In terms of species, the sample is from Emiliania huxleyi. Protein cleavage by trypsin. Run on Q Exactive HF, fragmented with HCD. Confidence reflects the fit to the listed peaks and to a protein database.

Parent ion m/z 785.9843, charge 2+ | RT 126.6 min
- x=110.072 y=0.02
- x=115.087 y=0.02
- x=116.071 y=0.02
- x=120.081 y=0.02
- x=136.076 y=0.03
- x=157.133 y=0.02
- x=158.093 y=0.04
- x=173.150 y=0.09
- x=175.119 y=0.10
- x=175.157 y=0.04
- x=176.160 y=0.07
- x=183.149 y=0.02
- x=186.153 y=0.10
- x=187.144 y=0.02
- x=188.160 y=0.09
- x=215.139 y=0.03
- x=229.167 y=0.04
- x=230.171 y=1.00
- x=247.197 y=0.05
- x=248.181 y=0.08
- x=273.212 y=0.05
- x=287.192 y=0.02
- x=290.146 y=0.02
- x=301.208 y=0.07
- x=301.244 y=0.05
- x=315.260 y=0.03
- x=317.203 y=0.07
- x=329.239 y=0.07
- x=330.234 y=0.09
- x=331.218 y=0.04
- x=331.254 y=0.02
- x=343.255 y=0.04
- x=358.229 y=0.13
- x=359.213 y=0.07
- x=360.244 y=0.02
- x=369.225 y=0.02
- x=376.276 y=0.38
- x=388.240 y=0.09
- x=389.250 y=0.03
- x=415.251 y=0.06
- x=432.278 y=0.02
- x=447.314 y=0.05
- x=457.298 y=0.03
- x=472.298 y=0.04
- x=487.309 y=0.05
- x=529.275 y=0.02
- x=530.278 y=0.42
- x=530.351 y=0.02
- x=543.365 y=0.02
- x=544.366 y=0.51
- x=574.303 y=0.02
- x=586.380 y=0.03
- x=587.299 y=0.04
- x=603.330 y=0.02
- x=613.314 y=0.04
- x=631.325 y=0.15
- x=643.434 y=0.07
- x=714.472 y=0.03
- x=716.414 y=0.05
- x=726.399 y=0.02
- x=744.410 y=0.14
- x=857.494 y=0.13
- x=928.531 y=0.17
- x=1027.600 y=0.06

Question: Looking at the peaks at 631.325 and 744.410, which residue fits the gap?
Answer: Observed 113.085, residue mass 113.084, matched to leucine or isoleucine (L/I).

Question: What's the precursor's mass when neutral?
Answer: 1569.954 Da, the result of (m/z minus 1.00728) times 2.

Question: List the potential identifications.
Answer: (+229.16)-QGDTIIAVPAK(+229.16)
Estimated confidence: very high
Next best: none close

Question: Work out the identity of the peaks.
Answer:
- 230.17: tag ion
- 544.37: y(3)
- 530.28: b(3)
- 376.28: y(1)
- 928.53: b(7)
- 631.33: b(4)
- 744.41: b(5)
- 857.49: b(6)
- 358.23: b(1)
- 330.23: a(1)
- 643.43: y(4)
- 1027.60: b(8)
- 415.25: b(2)
- 447.31: y(2)
- 716.41: a(5)
- 613.31: b(4)-H2O
- 714.47: y(5)
- 215.14: internal-TI
- 726.40: b(5)-H2O
- 603.33: a(4)
- 187.14: internal-TI-CO